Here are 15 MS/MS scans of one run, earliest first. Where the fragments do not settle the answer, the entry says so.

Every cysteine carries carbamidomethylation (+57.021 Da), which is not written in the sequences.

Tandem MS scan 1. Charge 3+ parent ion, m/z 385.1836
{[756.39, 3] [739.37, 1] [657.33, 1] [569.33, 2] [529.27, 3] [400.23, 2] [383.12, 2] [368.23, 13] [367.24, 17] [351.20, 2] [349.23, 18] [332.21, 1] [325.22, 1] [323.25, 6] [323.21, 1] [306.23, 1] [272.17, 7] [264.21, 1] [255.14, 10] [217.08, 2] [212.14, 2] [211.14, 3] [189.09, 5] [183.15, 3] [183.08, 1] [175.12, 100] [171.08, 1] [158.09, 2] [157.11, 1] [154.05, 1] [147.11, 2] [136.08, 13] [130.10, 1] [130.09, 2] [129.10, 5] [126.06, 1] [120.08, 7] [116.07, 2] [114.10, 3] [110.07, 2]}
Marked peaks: nothing assigned
Peptide call: unknown

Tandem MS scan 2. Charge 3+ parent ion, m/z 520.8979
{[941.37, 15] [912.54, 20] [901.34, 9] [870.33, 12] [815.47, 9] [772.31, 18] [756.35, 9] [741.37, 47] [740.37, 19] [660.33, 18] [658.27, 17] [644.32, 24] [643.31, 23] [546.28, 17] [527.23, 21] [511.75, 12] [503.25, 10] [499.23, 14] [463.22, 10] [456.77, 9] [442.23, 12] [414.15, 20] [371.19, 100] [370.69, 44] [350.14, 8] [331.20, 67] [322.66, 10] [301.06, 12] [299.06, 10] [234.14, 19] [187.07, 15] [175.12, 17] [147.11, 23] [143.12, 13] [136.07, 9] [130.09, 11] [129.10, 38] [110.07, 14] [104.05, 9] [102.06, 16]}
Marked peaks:
- y1, 147.11
- y2, 234.14
- y3, 331.20
- y5, 546.28
- y6, 660.33
- b3, 414.15
- b4, 527.23
- b5, 658.27
- b6, 772.31
- y1-H2O, 129.10
- y1-NH3, 130.09
- y4-NH3, 442.23
- a4, 499.23
- imm E, 102.06
- imm M, 104.05
- imm H, 110.07
Peptide call: M[Oxidation]EHIMNENSQPSK (near certain)
Theoretical neutral mass: 1559.6708 Da
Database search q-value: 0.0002
Protein match: Small integral membrane protein 24 (Smim24, Q0VG18)
Residues: 70-82

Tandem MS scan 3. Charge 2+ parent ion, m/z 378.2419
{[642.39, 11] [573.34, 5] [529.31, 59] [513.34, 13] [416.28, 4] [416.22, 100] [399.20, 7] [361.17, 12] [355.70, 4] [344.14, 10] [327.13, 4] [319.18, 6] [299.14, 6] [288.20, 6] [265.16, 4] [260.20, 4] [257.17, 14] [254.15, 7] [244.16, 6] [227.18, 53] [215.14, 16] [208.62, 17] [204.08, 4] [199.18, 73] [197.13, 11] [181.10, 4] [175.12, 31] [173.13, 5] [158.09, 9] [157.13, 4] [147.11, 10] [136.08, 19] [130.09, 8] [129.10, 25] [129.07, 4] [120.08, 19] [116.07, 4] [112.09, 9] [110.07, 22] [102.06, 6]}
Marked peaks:
- y1, 175.12
- y4, 416.22
- y4++, 208.62
- y5, 529.31
- y5++, 265.16
- y6, 642.39
- b2, 227.18
- y1-NH3, 158.09
- y4-NH3, 399.20
- a2, 199.18
- imm R-NH3, 112.09
Peptide call: LLLPSGR (very likely)
Theoretical neutral mass: 754.4701 Da
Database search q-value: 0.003
Protein match: Peroxisome assembly protein 26 (Pex26, Q8BGI5)
Residues: 163-169

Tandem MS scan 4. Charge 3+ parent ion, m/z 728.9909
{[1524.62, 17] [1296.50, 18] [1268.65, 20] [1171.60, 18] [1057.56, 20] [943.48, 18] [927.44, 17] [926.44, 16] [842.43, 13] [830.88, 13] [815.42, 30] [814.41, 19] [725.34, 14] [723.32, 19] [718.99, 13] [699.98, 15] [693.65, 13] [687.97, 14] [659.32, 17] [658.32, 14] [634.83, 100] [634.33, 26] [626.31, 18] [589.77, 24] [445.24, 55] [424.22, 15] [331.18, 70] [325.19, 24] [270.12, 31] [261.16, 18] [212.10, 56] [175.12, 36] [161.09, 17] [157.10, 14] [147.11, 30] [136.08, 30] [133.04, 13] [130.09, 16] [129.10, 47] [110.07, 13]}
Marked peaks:
- y1, 175.12
- y5++, 331.18
- y9++, 589.77
- y11++, 725.34
- y16+++, 699.98
- b12, 1524.62
- y13-NH3++, 830.88
- a2, 157.10
- prec-NH3+++, 723.32
- imm C(cam), 133.04
- imm Y, 136.08
Peptide call: SPCYIDRDCDLEVACRR (likely)

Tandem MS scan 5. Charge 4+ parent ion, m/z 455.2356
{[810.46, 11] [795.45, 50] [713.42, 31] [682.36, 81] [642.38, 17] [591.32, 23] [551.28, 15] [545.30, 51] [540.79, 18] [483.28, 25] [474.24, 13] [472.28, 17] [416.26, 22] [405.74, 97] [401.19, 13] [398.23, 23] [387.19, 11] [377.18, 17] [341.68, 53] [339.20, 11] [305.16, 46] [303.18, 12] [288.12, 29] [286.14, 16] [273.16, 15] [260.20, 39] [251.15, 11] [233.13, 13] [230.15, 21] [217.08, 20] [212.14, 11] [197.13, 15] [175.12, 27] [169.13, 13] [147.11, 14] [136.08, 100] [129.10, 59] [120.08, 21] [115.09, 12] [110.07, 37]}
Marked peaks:
- y1, 175.12
- y2, 303.18
- y3, 416.26
- y4, 545.30
- y4++, 273.16
- y5, 682.36
- y5++, 341.68
- y6, 795.45
- y6++, 398.23
- y8++, 483.28
- y9++, 540.79
- y10++, 591.32
- b2, 230.15
- b3, 377.18
- b4, 474.24
- b2-H2O, 212.14
- internal TD, 217.08
- internal IH, 251.15
- internal DAV, 286.14
- internal TDA, 288.12
- internal TDAV, 387.19
- imm H, 110.07
- imm Y, 136.08
Peptide call: TKM[Oxidation]PYTDAVIHEIQR (near certain)
Theoretical neutral mass: 1816.9142 Da
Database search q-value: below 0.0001

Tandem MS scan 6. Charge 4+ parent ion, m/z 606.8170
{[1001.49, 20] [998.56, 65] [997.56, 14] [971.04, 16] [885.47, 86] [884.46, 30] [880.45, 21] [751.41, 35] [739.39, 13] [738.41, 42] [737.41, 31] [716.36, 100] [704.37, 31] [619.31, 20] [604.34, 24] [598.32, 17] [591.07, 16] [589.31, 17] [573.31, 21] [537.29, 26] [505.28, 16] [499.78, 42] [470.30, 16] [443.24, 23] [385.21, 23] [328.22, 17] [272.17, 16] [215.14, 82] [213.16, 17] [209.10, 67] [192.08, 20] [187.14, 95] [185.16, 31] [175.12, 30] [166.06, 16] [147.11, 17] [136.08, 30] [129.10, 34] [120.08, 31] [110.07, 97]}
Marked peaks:
- y1, 147.11
- y4, 505.28
- y5, 604.34
- y6, 751.41
- y7, 880.45
- y19+++, 739.39
- b2, 209.10
- b13++, 704.37
- y1-H2O, 129.10
- imm H, 110.07
- imm F, 120.08
Peptide call: AHM[Oxidation]EGSTVVRPLLHEFVSDRK (very likely)
Theoretical neutral mass: 2423.2380 Da
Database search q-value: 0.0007
Protein match: Sucrase-isomaltase, intestinal (Mgam, A0A571BF69)
Residues: 2495-2515
Probably co-isolated: TIIFSIHQPR (2+, m/z 606.35): y1 175.12, b2 215.14, y2 272.17, b3 328.22, y4 537.29, y6 737.41, y8 997.56

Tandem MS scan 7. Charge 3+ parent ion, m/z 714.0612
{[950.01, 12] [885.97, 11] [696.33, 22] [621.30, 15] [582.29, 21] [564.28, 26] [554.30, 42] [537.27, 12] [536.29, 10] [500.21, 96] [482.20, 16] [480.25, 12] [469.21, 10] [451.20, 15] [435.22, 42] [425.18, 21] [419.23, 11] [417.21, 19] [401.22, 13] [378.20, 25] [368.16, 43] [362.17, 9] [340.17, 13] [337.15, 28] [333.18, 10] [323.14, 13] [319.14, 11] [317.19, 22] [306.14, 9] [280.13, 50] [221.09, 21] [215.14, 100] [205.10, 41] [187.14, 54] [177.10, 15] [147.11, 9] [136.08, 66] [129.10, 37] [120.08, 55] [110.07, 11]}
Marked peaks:
- y1, 147.11
- y15++, 885.97
- y16++, 950.01
- y1-H2O, 129.10
Peptide call: LKQVLQAGCSRPWQEVLK (toss-up)

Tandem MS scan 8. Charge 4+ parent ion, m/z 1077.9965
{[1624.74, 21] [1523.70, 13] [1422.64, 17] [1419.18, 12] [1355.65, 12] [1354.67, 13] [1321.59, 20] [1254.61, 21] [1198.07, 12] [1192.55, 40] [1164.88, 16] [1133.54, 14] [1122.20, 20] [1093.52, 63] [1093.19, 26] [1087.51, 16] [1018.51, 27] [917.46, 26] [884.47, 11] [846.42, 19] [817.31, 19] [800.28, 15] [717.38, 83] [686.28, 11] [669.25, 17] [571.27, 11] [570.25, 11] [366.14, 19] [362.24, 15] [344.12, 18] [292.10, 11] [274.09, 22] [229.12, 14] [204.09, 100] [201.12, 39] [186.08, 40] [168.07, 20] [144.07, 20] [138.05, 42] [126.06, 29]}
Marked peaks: nothing assigned
Peptide call: no confident match

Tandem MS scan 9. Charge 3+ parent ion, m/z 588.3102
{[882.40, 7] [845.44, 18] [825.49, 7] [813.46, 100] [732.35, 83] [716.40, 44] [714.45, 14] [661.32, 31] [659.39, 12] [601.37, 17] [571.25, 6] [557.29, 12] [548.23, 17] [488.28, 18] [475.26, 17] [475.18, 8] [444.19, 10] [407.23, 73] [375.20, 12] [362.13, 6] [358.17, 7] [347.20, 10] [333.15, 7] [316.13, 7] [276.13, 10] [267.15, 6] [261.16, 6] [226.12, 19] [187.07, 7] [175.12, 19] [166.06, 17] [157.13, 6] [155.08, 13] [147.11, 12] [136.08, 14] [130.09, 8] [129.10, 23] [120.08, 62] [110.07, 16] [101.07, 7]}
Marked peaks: nothing assigned
Peptide call: no reliable match

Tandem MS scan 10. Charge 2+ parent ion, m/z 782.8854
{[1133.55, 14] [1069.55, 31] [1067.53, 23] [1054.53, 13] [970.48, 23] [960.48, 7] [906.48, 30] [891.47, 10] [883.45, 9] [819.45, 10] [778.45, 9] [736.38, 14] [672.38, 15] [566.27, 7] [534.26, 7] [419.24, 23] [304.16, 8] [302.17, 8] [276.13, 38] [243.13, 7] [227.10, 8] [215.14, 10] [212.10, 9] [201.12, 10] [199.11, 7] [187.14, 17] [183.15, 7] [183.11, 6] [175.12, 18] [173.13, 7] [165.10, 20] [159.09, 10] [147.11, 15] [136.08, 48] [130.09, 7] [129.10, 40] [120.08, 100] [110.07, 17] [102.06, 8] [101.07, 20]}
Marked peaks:
- y1, 175.12
- y3, 419.24
- y4, 566.27
- y6, 736.38
- y7, 883.45
- y8, 970.48
- y9, 1133.55
- b3, 304.16
- y6-CH4SO, 672.38
- y7-CH4SO, 819.45
- y8-CH4SO, 906.48
- y9-CH4SO, 1069.55
- a2, 129.10
- internal FQ, 276.13
- imm Q, 101.07
- imm F, 120.08
- imm Y, 136.08
Peptide call: GVFQYSFGLM[Oxidation]PFR (near certain)
Theoretical neutral mass: 1563.7544 Da
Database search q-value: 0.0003
Protein match: 2-acylglycerol O-acyltransferase 2 (Mogat2, Q80W94)
Residues: 265-277

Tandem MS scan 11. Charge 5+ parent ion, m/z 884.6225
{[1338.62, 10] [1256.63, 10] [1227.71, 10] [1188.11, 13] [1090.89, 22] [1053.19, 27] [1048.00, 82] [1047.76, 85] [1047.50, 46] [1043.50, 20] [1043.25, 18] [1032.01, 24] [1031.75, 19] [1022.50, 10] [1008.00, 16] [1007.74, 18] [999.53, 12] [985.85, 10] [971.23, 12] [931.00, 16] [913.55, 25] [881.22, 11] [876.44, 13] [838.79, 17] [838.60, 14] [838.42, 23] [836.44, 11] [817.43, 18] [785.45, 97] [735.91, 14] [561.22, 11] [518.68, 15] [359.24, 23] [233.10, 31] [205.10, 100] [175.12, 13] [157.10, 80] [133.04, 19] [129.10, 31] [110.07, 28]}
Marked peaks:
- y1, 175.12
- y3, 359.24
- y7, 785.45
- y8, 913.55
- y11, 1227.71
- y13++, 735.91
- y14++, 817.43
- y16++, 931.00
- y17++, 999.53
- y20++, 1188.11
- y21++, 1256.63
- y26+++, 985.85
- y28+++, 1053.19
- y29+++, 1090.89
- b2, 233.10
- b8++, 518.68
- a2, 205.10
- prec-NH3^5, 881.22
- imm H, 110.07
- imm C(cam), 133.04
Peptide call: TMCM[Oxidation]ETEHILSDGSSVLHYDVHNLYGWSQVKPTLDALR (very likely) or TM[Oxidation]CMETEHILSDGSSVLHYDVHNLYGWSQVKPTLDALR (long shot)
Same sequence; the site is what is uncertain.
Theoretical neutral mass: 4418.0770 Da
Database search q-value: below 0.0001
Protein match: Sucrase-isomaltase, intestinal (Sis, F8VQM5)
Residues: 1426-1463

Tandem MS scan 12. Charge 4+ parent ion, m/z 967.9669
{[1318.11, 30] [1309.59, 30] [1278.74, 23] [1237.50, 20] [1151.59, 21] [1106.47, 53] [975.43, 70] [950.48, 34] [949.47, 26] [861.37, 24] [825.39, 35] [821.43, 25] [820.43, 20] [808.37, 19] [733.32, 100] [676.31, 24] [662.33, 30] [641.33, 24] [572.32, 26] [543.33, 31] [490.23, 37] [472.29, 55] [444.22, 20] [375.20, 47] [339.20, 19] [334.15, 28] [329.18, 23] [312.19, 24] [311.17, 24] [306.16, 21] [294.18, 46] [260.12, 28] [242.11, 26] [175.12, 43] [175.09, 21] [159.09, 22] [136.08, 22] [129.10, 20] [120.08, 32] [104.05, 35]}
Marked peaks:
- y1, 175.12
- y3, 375.20
- y4, 490.23
- y5, 676.31
- y6, 733.32
- y8, 975.43
- y9, 1106.47
- y10, 1237.50
- b2, 334.15
- b5, 662.33
- b6, 825.39
- b6-NH3, 808.37
- a2, 306.16
- internal PLT-H2O, 294.18
- internal TNL-H2O, 311.17
- internal PLT, 312.19
- internal TNL, 329.18
- internal PFAQ, 444.22
- internal PFAQK, 572.32
- imm M, 104.05
- imm F, 120.08
- imm Y, 136.08
- imm W, 159.09
Peptide call: FWTNLYPLTVPFAQKPNIDVTDAMMNQGWDAER (very likely)
Theoretical neutral mass: 3867.8389 Da
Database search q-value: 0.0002
Protein match: Angiotensin-converting enzyme 2 (Ace2, Q8R0I0)
Residues: 274-306

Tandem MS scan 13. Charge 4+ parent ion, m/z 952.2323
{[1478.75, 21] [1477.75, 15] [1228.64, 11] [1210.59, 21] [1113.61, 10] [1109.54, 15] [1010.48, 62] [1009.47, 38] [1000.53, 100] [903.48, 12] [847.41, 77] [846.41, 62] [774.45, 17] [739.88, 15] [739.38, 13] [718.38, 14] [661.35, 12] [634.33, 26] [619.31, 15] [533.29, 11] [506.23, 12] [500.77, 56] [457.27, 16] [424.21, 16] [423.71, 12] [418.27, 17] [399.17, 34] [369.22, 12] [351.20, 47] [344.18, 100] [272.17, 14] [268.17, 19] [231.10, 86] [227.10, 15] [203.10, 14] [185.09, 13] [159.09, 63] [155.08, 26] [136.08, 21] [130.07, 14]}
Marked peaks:
- y4, 418.27
- y5, 533.29
- y6, 661.35
- y8, 903.48
- y9, 1000.53
- y9++, 500.77
- y10, 1113.61
- y11, 1228.64
- b2, 231.10
- b3, 344.18
- b4, 457.27
- a2, 203.10
- internal PS, 185.09
- internal PE, 227.10
- internal DPW, 399.17
- internal PSYSAL, 619.31
- imm Y, 136.08
- imm W, 159.09
Peptide call: TELLPSYSALVLIEEHPEGTDPWDLPELQDTGIK (very likely)
Theoretical neutral mass: 3804.8986 Da
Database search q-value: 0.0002
Protein match: Sodium-dependent phosphate transport protein 2B (Slc34a2, Q9DBP0)
Residues: 48-81

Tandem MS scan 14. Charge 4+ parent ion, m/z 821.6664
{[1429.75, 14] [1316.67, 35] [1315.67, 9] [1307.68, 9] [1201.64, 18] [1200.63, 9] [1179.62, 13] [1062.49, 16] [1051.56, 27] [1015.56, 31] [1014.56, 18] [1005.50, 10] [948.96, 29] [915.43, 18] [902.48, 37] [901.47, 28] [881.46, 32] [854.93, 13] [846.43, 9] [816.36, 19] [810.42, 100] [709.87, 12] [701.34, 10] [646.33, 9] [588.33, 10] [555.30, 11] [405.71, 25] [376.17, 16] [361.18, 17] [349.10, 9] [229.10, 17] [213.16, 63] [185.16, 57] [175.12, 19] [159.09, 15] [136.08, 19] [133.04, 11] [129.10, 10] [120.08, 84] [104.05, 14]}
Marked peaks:
- y1, 175.12
- y5, 555.30
- y8, 810.42
- y8++, 405.71
- y9, 881.46
- y11, 1051.56
- y12, 1179.62
- y13, 1307.68
- y16++, 854.93
- y18++, 948.96
- y19++, 1005.50
- b2, 213.16
- b5, 588.33
- y14-NH3++, 709.87
- a2, 185.16
- internal PM, 229.10
- internal GMC, 349.10
- internal PMF, 376.17
- internal PMFPID, 701.34
- imm M, 104.05
- imm F, 120.08
- imm C(cam), 133.04
Peptide call: VLPMFPIDDVFLGMCLQQQGLAPGTHSGVR (very likely)
Theoretical neutral mass: 3282.6352 Da
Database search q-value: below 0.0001
Protein match: N-acetyllactosaminide beta-1,3-N-acetylglucosaminyltransferase 3 (B3gnt3, Q5JCS9)
Residues: 289-318

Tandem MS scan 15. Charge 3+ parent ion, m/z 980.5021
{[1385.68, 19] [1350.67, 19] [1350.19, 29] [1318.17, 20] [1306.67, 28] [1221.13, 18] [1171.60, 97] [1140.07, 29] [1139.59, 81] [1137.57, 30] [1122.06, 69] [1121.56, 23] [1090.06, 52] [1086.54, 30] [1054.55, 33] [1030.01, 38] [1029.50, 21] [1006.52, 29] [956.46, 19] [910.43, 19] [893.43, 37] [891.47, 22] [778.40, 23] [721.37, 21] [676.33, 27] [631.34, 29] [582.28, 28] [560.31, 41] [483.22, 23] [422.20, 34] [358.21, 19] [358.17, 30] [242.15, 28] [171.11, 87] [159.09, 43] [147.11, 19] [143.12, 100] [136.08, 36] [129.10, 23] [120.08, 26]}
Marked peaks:
- y1, 147.11
- y4, 422.20
- y6, 721.37
- y8, 891.47
- y17++, 1029.50
- y19++, 1121.56
- b2, 171.11
- b3, 242.15
- y1-H2O, 129.10
- y4-CH4SO, 358.21
- b6-NH3, 483.22
- b7-NH3, 582.28
- b14-H2O, 1385.68
- b17-NH3++, 893.43
- a2, 143.12
- imm F, 120.08
- imm W, 159.09
- y17++ M+1, 1030.01
Peptide call: GLASGNVVALFMENRNEFVGLWLGM[Oxidation]AK (very likely)
Theoretical neutral mass: 2938.4834 Da
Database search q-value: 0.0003
Protein match: Long-chain fatty acid transport protein 4 (Slc27a4, Q91VE0)
Residues: 122-148

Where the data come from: This sample is of Mus musculus origin. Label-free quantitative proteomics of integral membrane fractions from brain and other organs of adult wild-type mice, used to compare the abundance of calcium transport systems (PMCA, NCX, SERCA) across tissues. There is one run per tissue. Recorded for this sample: genotype: wild type; material: intestine; extract: integral membrane fraction (carbonate-extracted); time: adult. The peptides result from digestion with trypsin.